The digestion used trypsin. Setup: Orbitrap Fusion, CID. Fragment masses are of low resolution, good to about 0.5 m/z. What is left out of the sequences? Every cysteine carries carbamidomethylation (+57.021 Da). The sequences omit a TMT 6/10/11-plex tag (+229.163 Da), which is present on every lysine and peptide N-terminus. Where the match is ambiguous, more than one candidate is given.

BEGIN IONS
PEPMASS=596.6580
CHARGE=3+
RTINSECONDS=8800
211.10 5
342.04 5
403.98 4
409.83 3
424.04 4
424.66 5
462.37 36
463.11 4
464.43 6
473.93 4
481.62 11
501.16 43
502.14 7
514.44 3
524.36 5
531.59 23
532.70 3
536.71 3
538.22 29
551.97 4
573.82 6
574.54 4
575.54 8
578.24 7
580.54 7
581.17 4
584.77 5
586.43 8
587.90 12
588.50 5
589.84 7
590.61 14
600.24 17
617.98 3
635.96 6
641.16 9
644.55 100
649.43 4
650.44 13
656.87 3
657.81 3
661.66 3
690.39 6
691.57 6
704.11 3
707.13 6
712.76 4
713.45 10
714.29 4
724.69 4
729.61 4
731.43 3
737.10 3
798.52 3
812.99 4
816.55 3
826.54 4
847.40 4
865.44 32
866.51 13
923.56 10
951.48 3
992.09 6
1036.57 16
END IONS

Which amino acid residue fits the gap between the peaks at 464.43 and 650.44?
The gap is 186.01, which matches tryptophan (W), residue mass 186.08.

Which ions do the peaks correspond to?
644.55	b9++
501.16	y4+
462.37	y8++
865.44	b5+
538.22	b7++
600.24	y5+
590.61	p-H2O+++
650.44	b3+
866.51	b5+ iso1
481.62	b6++
713.45	y6+
923.56	y8+
502.14	y4+ iso1
464.43	b2+
826.54	y7+
714.29	y6+ iso1

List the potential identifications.
SFWSQPLLVPDNR (0.99)

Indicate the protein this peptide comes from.
EH domain-containing protein 2 (EHD2, Q9NZN4), residues 256 to 268.

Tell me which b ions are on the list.
b2, b3, b5, b6, b7 and b9.